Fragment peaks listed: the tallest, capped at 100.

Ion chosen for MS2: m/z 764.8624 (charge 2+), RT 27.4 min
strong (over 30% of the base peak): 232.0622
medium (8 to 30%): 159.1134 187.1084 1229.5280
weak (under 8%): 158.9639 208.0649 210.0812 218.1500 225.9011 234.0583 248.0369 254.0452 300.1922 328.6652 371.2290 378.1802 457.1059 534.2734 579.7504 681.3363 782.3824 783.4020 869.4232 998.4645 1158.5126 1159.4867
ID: SVIAC[+57.0215]ESTFGVC[+57.0215]AK
Confidence: high, 99%
PTMs: carbamidomethylation on C5 and carbamidomethylation on C12 | Elemental formula: C64H105N17O22S2 | Precursor error: +2.7 ppm | Share of listed intensity explained: 33% | Bonds covered: 10 of 13 | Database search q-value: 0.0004
Annotated peaks:
m/z 159.1134: a2
m/z 187.1084: b2
m/z 218.1500: y2
m/z 300.1922: b3
m/z 371.2290: b4
m/z 378.1802: y3
m/z 534.2734: y5
m/z 579.7504: y10^2
m/z 681.3363: y6
m/z 782.3824: y7
m/z 869.4232: y8
m/z 998.4645: y9
m/z 1229.5280: y11

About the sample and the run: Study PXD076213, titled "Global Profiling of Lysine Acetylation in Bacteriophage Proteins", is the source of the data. The proteins had been digested by trypsin. Setup: Q Exactive HF, HCD.